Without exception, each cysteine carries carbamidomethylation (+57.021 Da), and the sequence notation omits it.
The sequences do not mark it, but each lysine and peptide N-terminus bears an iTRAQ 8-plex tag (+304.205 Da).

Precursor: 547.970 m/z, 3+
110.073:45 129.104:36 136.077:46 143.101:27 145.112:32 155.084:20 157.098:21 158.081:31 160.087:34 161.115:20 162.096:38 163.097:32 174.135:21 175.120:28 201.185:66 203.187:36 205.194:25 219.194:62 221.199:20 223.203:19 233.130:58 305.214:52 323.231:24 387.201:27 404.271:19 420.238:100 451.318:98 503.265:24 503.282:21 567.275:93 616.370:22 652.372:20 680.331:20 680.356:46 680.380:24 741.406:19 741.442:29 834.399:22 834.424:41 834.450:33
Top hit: DM(+15.99)LPGPYPK, probability 90%
PTMs: oxidation on M2 | Elemental formula: C61[13C]14H120N16[15N]2O20S | Monoisotopic mass: 1640.9057 Da | Matched intensity: 34% | Backbone bonds with an ion: 5 of 8 | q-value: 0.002 | Source protein: Complex I-ASHI (NMRK1, A0ABI7YWV1) | Order taken from the database: P4-G5, P6-P8
Fragment matches:
451.318	y(1)
420.238	b(1)
567.275	b(2)
680.356	b(3)
834.424	b(5)
652.372	a(3)
136.077	imm Y
305.214	whole tag

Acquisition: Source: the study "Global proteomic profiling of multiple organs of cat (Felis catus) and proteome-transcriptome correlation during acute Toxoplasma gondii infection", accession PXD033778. Sample origin: Felis catus. Proteolysis was carried out with trypsin. The experiment used TripleTOF 5600 as its mass spectrometer.